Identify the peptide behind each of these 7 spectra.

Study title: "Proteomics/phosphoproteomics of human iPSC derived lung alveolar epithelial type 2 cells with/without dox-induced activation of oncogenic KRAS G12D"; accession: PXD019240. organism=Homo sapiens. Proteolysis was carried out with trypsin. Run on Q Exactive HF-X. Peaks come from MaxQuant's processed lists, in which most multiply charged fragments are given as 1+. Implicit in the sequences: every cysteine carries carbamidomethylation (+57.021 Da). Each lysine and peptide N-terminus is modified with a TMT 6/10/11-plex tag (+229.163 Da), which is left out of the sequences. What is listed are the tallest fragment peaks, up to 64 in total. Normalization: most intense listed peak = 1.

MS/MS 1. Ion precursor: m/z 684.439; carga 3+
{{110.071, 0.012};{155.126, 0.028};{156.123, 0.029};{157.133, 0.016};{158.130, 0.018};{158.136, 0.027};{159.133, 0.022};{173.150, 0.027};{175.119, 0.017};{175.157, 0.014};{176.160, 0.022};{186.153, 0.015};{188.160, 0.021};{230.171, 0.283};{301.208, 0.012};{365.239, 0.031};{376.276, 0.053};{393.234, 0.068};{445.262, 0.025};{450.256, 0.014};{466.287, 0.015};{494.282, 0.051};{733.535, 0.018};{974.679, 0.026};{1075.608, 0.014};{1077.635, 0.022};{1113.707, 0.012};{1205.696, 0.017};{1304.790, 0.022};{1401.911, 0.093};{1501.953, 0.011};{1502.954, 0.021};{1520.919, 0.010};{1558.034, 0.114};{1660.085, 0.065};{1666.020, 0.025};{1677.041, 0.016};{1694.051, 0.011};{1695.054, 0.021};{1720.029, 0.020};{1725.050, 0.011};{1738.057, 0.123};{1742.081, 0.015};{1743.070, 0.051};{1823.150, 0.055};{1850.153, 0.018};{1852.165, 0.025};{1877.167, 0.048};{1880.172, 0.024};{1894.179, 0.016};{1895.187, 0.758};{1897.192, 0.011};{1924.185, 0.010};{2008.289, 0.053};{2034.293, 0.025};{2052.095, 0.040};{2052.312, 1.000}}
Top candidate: YTPKEQLKK
How sure: 90%
Labelled peaks: y1 +K (376.276), y2 +K (733.535), y4 +QL (974.679), y7 +PKE (1558.034), b1 +Y (393.234), b2 +T (494.282), b5 +PKE (1077.635), b6 +Q (1205.696), a1 (365.239), a2 (466.287), cleaved tag (230.171)

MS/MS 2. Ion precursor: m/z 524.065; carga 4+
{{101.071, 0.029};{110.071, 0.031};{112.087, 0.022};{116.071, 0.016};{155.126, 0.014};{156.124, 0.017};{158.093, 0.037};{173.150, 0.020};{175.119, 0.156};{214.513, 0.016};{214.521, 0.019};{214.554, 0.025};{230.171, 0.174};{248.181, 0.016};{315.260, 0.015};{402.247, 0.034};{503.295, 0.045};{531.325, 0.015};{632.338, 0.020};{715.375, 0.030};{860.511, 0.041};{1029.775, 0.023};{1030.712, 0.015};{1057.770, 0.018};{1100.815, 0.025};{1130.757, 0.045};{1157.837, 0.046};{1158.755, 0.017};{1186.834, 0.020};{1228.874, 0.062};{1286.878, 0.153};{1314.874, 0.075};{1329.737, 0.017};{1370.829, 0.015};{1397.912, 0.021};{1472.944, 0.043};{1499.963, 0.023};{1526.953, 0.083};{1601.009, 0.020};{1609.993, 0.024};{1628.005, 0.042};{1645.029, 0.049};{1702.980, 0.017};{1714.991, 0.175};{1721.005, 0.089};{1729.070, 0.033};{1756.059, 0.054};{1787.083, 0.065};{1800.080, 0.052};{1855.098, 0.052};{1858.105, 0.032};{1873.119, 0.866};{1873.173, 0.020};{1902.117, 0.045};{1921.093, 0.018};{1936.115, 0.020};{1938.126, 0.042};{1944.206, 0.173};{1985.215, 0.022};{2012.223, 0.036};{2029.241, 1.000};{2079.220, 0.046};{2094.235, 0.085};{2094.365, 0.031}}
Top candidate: LKKQEM[Oxidation]ETQVR
How sure: 90%
Labelled peaks: y1 +R (175.119), y3 +QV (402.247), y4 +T (503.295), y5 +E (632.338), b3 +LKK (1057.770), b5 +QE (1314.874), y1-NH3 (158.093), y6-CH4SO (715.375), y9-CH4SO (1329.737), b6-CH4SO (1397.912), b7-CH4SO (1526.953), b8-CH4SO (1628.005), b9-CH4SO (1756.059), b10-NH3 (1902.117), a1 (315.260), a3 (1029.775), a5 (1286.878), imm(Q) (101.071), imm(R-NH3) (112.087), cleaved tag (230.171)

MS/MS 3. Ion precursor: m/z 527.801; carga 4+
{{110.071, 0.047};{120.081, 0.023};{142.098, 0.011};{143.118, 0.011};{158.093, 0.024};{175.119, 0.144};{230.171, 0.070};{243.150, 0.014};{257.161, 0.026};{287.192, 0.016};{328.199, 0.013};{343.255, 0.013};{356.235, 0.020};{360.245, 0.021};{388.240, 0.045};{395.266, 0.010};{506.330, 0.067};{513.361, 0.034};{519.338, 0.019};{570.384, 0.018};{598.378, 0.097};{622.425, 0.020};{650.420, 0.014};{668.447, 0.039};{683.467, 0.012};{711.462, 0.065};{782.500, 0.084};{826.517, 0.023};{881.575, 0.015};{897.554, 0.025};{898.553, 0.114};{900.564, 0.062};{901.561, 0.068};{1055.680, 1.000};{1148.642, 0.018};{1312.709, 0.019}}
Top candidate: IIGHFYASQMAQRK
How sure: 85%
Other possibilities: something unlisted - 15%
Labelled peaks: y8 (1148.642), b1 +I (343.255), b3 +IG (513.361), b4 +H (650.420), a4 (622.425), imm(H) (110.071), imm(F) (120.081), cleaved tag (230.171)

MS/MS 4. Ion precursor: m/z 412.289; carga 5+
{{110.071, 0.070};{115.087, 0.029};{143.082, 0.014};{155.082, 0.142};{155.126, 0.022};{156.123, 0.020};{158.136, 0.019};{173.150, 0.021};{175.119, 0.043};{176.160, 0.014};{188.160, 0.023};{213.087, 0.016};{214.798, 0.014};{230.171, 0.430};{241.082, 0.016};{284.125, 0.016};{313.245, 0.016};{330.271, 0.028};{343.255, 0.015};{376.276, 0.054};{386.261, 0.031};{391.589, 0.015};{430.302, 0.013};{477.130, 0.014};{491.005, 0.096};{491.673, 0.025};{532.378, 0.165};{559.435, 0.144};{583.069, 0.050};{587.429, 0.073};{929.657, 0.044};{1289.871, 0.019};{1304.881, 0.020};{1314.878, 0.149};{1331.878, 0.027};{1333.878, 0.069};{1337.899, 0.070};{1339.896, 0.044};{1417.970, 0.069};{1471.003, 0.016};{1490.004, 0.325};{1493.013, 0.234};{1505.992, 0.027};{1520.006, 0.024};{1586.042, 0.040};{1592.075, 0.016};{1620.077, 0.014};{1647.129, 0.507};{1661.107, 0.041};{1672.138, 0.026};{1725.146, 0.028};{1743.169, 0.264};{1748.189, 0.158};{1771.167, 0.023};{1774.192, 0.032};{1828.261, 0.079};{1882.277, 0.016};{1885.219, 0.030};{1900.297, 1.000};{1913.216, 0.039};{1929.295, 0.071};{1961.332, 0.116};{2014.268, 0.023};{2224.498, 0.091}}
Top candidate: KPSKPVKK
How sure: 90%
Labelled peaks: y1 +K (376.276), y4 +PVK (929.657), y7 +PSK (1471.003), y7 3+ (491.005), b1 +K (587.429), b3 2+ +PS (386.261), a1 (559.435), cleaved tag (230.171)

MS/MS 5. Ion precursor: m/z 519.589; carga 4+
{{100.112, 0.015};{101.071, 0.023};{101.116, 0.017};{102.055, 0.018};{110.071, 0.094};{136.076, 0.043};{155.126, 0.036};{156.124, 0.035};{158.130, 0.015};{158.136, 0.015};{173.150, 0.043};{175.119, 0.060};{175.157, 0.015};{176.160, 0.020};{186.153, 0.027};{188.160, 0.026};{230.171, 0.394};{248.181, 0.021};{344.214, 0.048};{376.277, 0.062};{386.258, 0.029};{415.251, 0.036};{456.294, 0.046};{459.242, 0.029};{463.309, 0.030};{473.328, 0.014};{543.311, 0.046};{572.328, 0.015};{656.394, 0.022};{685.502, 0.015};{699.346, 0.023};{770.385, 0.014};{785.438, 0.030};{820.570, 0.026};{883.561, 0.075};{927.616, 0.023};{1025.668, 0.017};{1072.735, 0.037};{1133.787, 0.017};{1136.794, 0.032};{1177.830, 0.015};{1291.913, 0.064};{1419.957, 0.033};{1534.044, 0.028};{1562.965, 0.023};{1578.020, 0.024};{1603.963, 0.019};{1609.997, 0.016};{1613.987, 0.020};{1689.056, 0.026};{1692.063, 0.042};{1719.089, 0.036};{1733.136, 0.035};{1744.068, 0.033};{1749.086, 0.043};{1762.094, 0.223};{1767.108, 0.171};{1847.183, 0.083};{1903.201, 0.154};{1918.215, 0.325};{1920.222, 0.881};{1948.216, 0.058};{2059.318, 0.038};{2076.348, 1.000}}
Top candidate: NAQLELKKSK
How sure: 90%
Labelled peaks: y1 +K (376.277), y2 +S (463.309), y3 +K (820.570), y4 +K (1177.830), y6 +EL (1419.957), b1 +N (344.214), b2 +A (415.251), b3 +Q (543.311), b4 +L (656.394), b5 +E (785.438), imm(Q) (101.071), imm(E) (102.055), cleaved tag (230.171)

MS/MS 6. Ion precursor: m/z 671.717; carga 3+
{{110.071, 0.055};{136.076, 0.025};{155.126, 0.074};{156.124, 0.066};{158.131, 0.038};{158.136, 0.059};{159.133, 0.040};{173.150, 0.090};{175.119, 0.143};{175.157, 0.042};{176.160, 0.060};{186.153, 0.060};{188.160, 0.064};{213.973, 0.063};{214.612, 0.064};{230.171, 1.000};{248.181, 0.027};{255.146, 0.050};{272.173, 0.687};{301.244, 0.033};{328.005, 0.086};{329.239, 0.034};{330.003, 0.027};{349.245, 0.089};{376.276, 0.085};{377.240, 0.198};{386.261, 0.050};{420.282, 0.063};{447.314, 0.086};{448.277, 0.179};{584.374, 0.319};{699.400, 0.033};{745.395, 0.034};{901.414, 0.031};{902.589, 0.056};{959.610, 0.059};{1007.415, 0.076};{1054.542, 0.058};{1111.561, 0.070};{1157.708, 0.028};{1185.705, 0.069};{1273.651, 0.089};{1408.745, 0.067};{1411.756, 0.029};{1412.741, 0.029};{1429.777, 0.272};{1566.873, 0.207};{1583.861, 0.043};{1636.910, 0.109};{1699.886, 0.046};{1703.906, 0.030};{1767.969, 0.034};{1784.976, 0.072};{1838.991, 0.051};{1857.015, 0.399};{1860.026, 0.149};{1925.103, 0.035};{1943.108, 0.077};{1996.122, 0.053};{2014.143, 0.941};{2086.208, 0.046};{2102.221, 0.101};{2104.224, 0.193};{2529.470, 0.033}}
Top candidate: FAPKGPEEDHKA
How sure: 99%
Labelled peaks: y2 +KA (447.314), y3 +H (584.374), y4 +D (699.400), y7 +PEE (1054.542), y8 +G (1111.561), y11 +APK (1636.910), b1 +F (377.240), b2 +A (448.277), b4 +PK (902.589), b5 +G (959.610), b7 +PE (1185.705), b9 +ED (1429.777), b9-H2O (1411.756), b9-NH3 (1412.741), a1 (349.245), a2 (420.282), a7 (1157.708), imm(H) (110.071), cleaved tag (230.171)

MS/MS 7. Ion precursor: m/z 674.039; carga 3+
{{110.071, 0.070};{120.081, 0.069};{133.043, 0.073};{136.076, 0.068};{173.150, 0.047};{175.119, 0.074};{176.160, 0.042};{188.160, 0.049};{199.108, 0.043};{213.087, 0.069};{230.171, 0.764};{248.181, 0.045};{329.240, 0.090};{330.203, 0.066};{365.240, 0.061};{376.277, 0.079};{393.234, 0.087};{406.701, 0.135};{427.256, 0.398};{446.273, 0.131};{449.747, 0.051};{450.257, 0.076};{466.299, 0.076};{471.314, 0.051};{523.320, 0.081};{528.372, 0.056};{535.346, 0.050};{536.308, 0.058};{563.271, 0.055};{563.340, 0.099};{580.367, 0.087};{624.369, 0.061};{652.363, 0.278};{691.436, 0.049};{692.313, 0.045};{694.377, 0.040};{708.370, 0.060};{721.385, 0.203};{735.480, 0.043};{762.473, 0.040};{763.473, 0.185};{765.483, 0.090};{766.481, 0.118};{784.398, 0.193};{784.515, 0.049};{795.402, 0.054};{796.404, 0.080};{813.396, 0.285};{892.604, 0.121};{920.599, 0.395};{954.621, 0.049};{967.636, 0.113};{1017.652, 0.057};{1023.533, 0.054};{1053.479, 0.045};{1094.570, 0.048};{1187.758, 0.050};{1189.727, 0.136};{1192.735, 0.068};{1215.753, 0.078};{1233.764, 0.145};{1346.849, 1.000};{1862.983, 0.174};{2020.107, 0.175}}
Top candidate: MSDEFVDSFKK
How sure: 90%
Labelled peaks: y1 +K (376.277), y4 +SFK (967.636), b3 +MSD (563.271), b4 +E (692.313), b7 +FVD (1053.479), prec (2020.107), imm(F) (120.081), cleaved tag (230.171)